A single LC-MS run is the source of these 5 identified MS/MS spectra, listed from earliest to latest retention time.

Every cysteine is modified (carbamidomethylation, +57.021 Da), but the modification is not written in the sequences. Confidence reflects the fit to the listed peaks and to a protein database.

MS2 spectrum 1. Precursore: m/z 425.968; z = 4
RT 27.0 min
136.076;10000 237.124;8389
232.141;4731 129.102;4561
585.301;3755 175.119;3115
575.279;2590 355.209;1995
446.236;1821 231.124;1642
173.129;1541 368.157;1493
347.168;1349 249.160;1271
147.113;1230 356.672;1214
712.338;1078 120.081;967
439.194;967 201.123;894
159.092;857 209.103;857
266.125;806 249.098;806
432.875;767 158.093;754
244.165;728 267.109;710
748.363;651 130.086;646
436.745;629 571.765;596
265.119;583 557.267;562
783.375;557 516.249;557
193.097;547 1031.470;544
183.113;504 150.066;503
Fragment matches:
mz,ion
175.119,y_1 +R
232.141,y_2 +G
347.168,y_3 +D
446.236,y_4 +V
575.279,y_5 +E
712.338,y_6 +H
356.672,y_6++
783.375,y_7 +A
516.249,y_9++ +TF
432.875,y_11+++ +HQ
158.093,y_1-NH3
557.267,y_5-H2O
571.765,y_10-NH3++
249.160,a_2
209.103,int. AH
249.098,int. HE-H2O
266.125,int. HQ
267.109,int. HE
120.081,immonium F
136.076,immonium Y
Peptide: YLKHQTFAHEVDGR
Assignment confidence: 99%
Competing matches: -
Modified residues: none | Formula: C76H113N23O22 | Protein: Spectrin alpha chain, erythrocytic 1 (SPTA1, P02549) | Position in protein: 1538-1551 | Order not fixed by the main ion series: Y1-K3, H4-Q5, T6-F7

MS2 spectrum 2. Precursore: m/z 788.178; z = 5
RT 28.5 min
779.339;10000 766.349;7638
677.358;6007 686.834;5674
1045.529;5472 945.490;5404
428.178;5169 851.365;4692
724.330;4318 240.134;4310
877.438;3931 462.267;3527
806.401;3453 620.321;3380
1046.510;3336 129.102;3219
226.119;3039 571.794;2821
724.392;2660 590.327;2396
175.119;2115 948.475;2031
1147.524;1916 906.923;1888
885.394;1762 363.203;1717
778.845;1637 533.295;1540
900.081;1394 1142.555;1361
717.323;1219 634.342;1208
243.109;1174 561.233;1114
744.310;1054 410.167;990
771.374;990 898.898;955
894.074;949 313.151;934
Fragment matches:
mz,ion
175.119,y_1 +R
462.267,y_4 +SSL
590.327,y_5 +Q
677.358,y_6 +S
806.401,y_7 +E
877.438,y_8 +A
948.475,y_9 +A
1045.529,y_10 +P
571.794,y_11++ +P
620.321,y_12++ +P
906.923,b_16++
766.349,b_20+++
240.134,b_2-H2O
226.119,int. QP
243.109,int. NQ
313.151,int. SQP
363.203,int. PPPA
Peptide: EKPKEVAENQQNQSSDPEEEKGSQPPPAAESQSSLR as its M+1 isotope
Assignment confidence: 85%
Competing matches: something unlisted 15%
Modified residues: none | Formula: C161H259N49O66 | Protein: Band 4.1-like protein 2 (EPB41L2, O43491) | Position in protein: 25-60 | Order not fixed by the main ion series: E1-D16, P17-E20, K21-Q24, S33-L35

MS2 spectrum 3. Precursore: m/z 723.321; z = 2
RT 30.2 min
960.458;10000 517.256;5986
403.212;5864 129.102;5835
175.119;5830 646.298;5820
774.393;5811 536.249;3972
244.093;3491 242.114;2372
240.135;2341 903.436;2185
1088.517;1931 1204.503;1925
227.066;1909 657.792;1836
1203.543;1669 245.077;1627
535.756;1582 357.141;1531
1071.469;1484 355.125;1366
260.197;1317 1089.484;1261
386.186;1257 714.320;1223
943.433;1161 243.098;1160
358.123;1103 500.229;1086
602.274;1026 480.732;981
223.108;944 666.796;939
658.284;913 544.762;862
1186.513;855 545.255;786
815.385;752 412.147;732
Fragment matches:
mz,ion
175.119,y_1 +R
403.212,y_3 +PM
517.256,y_4 +N
646.298,y_5 +E
774.393,y_6 +K
903.436,y_7 +E
960.458,y_8 +G
480.732,y_8++
1088.517,y_9 +Q
544.762,y_9++
1203.543,y_10 +D
602.274,y_10++
386.186,y_3-NH3
500.229,y_4-NH3
943.433,y_8-NH3
535.756,y_9-H2O++
536.249,y_9-NH3++
1186.513,y_10-NH3
657.792,y_11-NH3++
714.320,precursor-H2O++
244.093,int. QD
Peptide: (carb)-AQDQGEKENPMR
Assignment confidence: 90%
Competing matches: -
Modified residues: carbamylation on the N-terminus | Formula: C56H92N20O23S | Protein: Large ribosomal subunit protein uL5 (RPL11, P62913) | Position in protein: 2-13 | Order not fixed by the main ion series: A1-Q2, P10-M11

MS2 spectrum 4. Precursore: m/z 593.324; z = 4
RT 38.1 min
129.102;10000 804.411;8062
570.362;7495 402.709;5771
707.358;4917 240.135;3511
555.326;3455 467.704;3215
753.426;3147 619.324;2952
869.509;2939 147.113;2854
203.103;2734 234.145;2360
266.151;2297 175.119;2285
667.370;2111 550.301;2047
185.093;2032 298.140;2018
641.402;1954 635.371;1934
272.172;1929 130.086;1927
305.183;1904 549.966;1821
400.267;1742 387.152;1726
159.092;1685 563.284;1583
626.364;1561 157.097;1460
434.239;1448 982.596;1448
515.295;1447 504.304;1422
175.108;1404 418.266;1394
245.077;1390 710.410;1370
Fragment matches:
mz,ion
147.113,y_1 +K
234.145,y_2 +S
305.183,y_3 +A
418.266,y_4 +L
707.358,y_7 +SSD
804.411,y_8 +P
402.709,y_8++
635.371,b_12++
129.102,y_1-H2O
130.086,y_1-NH3
240.135,b_2-H2O
298.140,b_3-NH3
626.364,b_12-H2O++
710.410,b_14-H2O++
266.151,int. PPA
387.152,int. PSSD
434.239,int. PPAPA
563.284,int. PPAPAE
Peptide: EKGPTLLKHPPAPAEPSSDLASK
Assignment confidence: 90%
Competing matches: -
Modified residues: none | Formula: C105H172N28O34 | Protein: Ribosome-binding protein 1 (RRBP1, Q9P2E9) | Position in protein: 1091-1113 | Order not fixed by the main ion series: E1-A12, P13-E15, S17-D19

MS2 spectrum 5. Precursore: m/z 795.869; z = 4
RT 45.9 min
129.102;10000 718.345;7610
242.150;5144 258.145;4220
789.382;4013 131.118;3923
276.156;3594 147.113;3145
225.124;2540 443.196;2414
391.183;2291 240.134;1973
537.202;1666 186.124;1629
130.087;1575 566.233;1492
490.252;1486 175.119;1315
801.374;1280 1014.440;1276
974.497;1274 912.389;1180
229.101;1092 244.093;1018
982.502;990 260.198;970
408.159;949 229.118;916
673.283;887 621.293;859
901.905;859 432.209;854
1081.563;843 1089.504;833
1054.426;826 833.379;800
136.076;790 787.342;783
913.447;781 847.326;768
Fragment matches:
mz,ion
147.113,y_1 +K
276.156,y_2 +E
391.183,y_3 +D
490.252,y_4 +V
621.293,y_5 +M
718.345,y_6 +P
789.382,y_7 +A
974.497,y_9 +GK
833.379,y_15++
901.905,y_16++ +H
242.150,b_2 +LQ
129.102,y_1-H2O
130.087,y_1-NH3
258.145,y_2-H2O
225.124,b_2-NH3
186.124,int. GK
229.101,int. PM
229.118,int. DL
443.196,int. PMVD
Peptide: LQNGDLDHM(ox)IPQHCSSELDGKAPMVDEK
Assignment confidence: 90%
Competing matches: -
Modified residues: oxidation on M9 | Formula: C131H210N38O48S3 | Protein: Metal cation symporter ZIP14 (SLC39A14, Q15043) | Position in protein: 277-304 | Order not fixed by the main ion series: L1-Q2, N3-Q12, C14-D19, G20-K21

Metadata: The sample was taken from Homo sapiens. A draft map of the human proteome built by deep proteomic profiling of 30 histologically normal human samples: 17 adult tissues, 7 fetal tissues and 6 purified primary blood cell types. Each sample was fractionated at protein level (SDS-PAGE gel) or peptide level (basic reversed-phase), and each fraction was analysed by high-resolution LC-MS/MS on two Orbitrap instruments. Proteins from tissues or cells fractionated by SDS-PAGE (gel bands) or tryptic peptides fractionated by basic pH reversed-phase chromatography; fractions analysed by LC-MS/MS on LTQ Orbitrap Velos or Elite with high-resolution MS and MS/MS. Sample conditions: clinical group: histologically normal; time: fetal; material: liver; extract: basic reversed-phase peptide fractionation; method: basic reversed-phase fractionation, LTQ Orbitrap Elite; fraction: 19. Digestion of the proteins employed trypsin. For these spectra the fragmentation method was HCD.